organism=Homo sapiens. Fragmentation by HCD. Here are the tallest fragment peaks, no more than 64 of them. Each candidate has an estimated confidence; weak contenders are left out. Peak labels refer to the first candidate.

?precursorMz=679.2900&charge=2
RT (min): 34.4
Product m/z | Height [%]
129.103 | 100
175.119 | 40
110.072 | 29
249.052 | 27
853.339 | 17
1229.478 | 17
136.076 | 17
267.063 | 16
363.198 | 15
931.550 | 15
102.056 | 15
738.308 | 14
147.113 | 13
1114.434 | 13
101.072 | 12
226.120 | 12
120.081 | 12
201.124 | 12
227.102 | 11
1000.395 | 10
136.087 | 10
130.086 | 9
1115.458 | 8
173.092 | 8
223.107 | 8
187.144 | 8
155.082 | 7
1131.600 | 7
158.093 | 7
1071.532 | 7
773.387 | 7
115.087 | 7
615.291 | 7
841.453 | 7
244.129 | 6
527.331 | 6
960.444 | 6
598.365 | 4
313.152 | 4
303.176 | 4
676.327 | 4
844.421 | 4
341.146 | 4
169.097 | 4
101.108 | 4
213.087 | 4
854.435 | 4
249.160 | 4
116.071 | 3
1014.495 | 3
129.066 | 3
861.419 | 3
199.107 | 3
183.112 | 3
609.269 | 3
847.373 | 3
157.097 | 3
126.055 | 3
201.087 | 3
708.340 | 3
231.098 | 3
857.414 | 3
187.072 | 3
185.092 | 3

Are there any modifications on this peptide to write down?
No, none.

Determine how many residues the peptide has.
Residues: 11.

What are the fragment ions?
y1 +R at 175.12, y3 +TS at 363.20, y5 +MD at 609.27, y6 +E at 738.31, y7 +D at 853.34, y8 +F at 1000.40, y9 +N at 1114.43, y10 +D at 1229.48, b2 +KD at 244.13, y1-NH3 at 158.09, b2-H2O at 226.12, b2-NH3 at 227.10, b3-NH3 at 341.15, a1 at 101.11, imm E at 102.06, imm F at 120.08

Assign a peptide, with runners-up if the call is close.
KDNFDEMDTSR
Conf.: 99%
Also possible: none in contention

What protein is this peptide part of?
Tubulin gamma-1 chain (TUBG1, P23258), residues 415 to 425.

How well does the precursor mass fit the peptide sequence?
The deviation from the calculated m/z of 679.2881 is +2.8 ppm.